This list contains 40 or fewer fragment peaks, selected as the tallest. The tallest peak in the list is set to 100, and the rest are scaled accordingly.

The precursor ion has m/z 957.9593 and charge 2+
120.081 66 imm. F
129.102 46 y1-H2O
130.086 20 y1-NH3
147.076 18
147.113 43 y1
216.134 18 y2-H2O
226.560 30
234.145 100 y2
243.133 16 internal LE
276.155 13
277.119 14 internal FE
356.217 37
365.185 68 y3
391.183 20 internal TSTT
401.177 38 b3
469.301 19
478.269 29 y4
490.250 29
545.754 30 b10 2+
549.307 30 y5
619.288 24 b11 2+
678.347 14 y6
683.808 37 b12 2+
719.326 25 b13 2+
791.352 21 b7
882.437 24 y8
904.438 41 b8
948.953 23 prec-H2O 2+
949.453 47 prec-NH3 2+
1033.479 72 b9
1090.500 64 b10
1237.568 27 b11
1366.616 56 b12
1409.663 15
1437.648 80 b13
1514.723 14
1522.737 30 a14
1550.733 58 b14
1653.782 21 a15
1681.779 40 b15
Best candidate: REDTSTTLEGFEALMSK (99%)
PTMs: none
Molecular formula: C80H131N21O31S
Theoretical neutral mass: 1913.9041 Da
Precursor mass error: -0.0 ppm
Explained intensity: 88%
Backbone bonds with an ion: 11 of 16
From protein: Dehydrogenase (Ferpe_0972, H9UC39)
Species: Fervidobacterium pennivorans
Residues the ladder does not order: R1-D3, T4-T7

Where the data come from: This sample is of Fervidobacterium pennivorans DSM 9078 origin. Sample details: strain: DSM 9078; genome: CP003260. The proteins had been digested by trypsin. Spectra were acquired on Orbitrap Exploris 480.